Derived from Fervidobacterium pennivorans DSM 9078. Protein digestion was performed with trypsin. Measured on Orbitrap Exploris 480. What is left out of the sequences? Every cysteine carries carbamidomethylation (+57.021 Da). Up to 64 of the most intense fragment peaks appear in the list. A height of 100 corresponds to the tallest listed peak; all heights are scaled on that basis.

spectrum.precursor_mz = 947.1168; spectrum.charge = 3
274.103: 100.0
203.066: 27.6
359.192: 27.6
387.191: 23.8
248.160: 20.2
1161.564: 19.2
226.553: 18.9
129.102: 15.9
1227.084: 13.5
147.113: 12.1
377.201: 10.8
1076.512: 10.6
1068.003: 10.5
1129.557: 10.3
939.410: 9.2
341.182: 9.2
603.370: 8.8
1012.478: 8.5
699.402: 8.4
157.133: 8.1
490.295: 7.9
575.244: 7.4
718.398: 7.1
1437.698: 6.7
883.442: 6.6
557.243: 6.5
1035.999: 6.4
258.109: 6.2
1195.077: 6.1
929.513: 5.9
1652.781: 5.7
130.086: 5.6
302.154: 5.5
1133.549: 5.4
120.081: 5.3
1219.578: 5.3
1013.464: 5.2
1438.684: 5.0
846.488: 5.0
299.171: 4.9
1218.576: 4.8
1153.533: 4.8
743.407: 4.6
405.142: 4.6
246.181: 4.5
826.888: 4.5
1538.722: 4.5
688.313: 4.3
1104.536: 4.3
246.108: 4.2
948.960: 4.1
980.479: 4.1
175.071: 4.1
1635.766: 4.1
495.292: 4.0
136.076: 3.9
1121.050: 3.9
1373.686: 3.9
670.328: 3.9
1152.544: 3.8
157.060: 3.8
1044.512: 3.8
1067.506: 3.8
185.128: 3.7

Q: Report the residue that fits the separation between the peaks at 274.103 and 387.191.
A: Delta = 113.088; match: leucine or isoleucine (L/I) (residue mass 113.084).

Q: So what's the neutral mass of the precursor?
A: Evaluating 3 × (m/z − 1.00728) gives 2838.329 Da.

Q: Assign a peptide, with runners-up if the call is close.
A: SDAIMGIQEELNTSNNEM[+15.9949]KDLLETK
Assignment confidence: 99%

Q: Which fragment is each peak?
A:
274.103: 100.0 b3
203.066: 27.6 b2
359.192: 27.6 y3-H2O
387.191: 23.8 b4
248.160: 20.2 y2
1161.564: 19.2 y20++
226.553: 18.9 none
129.102: 15.9 y1-H2O
1227.084: 13.5 y21++
147.113: 12.1 y1
377.201: 10.8 y3
1076.512: 10.6 y18++
1068.003: 10.5 y18-NH3++
1129.557: 10.3 y20-CH4SO++
939.410: 9.2 none
341.182: 9.2 none
603.370: 8.8 y5
1012.478: 8.5 y17++
699.402: 8.4 none
157.133: 8.1 AI-CO internal
490.295: 7.9 y4
575.244: 7.4 b6
718.398: 7.1 y6
1437.698: 6.7 y12
883.442: 6.6 y15++
557.243: 6.5 b6-H2O
1035.999: 6.4 none
258.109: 6.2 QE internal
1195.077: 6.1 y21-CH4SO++
929.513: 5.9 none
1652.781: 5.7 y14
130.086: 5.6 y1-NH3
302.154: 5.5 IMG internal
1133.549: 5.4 none
120.081: 5.3 none
1219.578: 5.3 y10-NH3
1013.464: 5.2 none
1438.684: 5.0 none
846.488: 5.0 y7
299.171: 4.9 GIQ internal
1218.576: 4.8 y21-NH3++
1153.533: 4.8 none
743.407: 4.6 none
405.142: 4.6 none
246.181: 4.5 none
826.888: 4.5 y14++
1538.722: 4.5 y13
688.313: 4.3 none
1104.536: 4.3 none
246.108: 4.2 a3
948.960: 4.1 none
980.479: 4.1 y17-CH4SO++
175.071: 4.1 a2
1635.766: 4.1 y14-NH3
495.292: 4.0 none
136.076: 3.9 none
1121.050: 3.9 none
1373.686: 3.9 y12-CH4SO
670.328: 3.9 b7-H2O
1152.544: 3.8 y20-H2O++
157.060: 3.8 none
1044.512: 3.8 y18-CH4SO++
1067.506: 3.8 y18-H2O++
185.128: 3.7 AI internal

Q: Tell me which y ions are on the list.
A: y1, y2, y3, y4, y5, y6, y7, y12, y13, y14, y15, y17, y18, y20 and y21.

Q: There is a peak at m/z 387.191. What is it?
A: At m/z 387.191 the ion is b4, which denotes the first 4 residues (SDAI), charge 1+.